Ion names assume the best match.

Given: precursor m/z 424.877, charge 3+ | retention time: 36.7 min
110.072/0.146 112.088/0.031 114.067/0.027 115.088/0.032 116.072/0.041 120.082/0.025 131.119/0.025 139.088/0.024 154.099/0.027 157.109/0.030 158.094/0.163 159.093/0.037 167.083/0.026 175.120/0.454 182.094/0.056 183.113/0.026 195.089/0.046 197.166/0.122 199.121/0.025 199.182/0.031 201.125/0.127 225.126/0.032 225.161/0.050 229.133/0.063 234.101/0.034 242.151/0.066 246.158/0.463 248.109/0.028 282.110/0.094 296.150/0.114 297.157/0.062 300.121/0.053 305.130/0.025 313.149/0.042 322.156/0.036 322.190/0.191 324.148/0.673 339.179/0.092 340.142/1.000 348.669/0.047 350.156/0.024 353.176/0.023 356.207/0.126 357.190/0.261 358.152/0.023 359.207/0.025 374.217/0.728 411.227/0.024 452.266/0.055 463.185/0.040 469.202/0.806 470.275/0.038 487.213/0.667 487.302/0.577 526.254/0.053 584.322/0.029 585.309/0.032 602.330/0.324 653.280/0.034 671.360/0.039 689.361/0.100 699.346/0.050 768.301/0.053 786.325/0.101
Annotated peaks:
175.120 → y1
246.158 → y2
374.217 → y3
487.302 → y4
602.330 → y5
689.361 → y6
324.148 → b2
487.213 → b3
786.325 → b6
157.109 → y1-18
158.094 → y1-17
229.133 → y2-17
356.207 → y3-18
357.190 → y3-17
470.275 → y4-17
584.322 → y5-18
585.309 → y5-17
469.202 → b3-18
296.150 → a2
242.151 → int LQ
282.110 → int PSD-18
300.121 → int PSD
463.185 → int YPSD
110.072 → imm(H)
112.088 → imm(R-17)
159.093 → imm(W)
Candidate: HWYPSDLQAR
Confidence: confident
Modified residues: none
Formula: C58H81N17O16
Matched intensity: 70%
Backbone bonds with an ion: 8 of 9

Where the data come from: Sample species: Homo sapiens. Fragmentation mode: HCD.